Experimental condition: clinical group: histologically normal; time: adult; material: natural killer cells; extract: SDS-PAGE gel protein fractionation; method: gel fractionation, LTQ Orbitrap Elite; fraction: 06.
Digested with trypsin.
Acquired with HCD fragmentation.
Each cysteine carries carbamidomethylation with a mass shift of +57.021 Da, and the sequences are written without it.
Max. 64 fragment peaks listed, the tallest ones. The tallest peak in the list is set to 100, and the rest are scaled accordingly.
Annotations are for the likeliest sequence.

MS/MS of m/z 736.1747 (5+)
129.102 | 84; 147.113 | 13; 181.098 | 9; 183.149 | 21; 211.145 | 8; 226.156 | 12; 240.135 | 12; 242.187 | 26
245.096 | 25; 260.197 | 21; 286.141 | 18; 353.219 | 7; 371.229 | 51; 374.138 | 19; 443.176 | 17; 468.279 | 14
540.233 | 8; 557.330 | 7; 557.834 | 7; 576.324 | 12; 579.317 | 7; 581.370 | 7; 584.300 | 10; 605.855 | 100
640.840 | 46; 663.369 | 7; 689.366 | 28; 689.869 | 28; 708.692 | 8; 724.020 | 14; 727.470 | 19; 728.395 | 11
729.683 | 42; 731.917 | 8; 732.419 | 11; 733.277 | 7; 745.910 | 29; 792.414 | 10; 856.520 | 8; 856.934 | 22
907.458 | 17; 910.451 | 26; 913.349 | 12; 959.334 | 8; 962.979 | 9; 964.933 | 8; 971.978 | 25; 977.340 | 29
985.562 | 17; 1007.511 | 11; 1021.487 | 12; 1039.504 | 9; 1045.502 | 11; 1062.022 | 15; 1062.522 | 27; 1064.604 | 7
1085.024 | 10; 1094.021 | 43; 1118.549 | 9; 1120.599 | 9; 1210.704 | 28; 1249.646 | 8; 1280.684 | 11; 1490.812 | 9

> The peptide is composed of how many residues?
Number of residues: 31.

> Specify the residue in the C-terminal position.
Lysine, written K.

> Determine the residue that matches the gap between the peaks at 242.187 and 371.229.
Here the gap is 129.042, a match for glutamate (E) with its residue mass of 129.043.

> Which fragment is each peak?
605.855 is y10++, 129.102 is y1-H2O, 371.229 is b3, 640.840 is b11++, 1094.021 is y18++, 729.683 is y18+++, 745.910 is b13++, 689.869 is b12++ isotope, 1210.704 is y10, 689.366 is b12++, 1062.522 is y18-CH4SO++ isotope, 242.187 is b2, 245.096 is PM[+15.9949] internal, 971.978 is y16++, 856.934 is y14++, 183.149 is PI-CO internal, 260.197 is y2, 374.138 is PM[+15.9949]E internal, 727.470 is y6, 907.458 is y15++, 443.176 is EPSE internal, 985.562 is y8, 1062.022 is y18-CH4SO++, 468.279 is b4, 147.113 is y1, 226.156 is PK internal, 576.324 is b10++, 1280.684 is b11, 1045.502 is y17++, 792.414 is y13++, 1085.024 is y18-H2O++, 962.979 is y16-H2O++, 1490.812 is b13, 856.520 is y7, 540.233 is PSEEP internal, 211.145 is PI internal, 557.834 is y9++ isotope, 557.330 is y9++, 581.370 is b5, 663.369 is y11++, 733.277 is PM[+15.9949]ETEE internal, 353.219 is b3-H2O

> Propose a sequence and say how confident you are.
IKEPIKEPSEEPLPM[+15.9949]ETEEEDPKEEPIKEIK
Conf.: 99%
Other candidates: nothing close

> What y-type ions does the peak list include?
y1, y2, y6, y7, y8, y9, y10, y11, y13, y14, y15, y16, y17 and y18.

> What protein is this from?
Transcription elongation regulator 1 (TCERG1, O14776), residues 473 to 503.

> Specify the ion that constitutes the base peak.
m/z 605.855 corresponds to y10++, i.e. the last 10 residues (PKEEPIKEIK), charge 2+.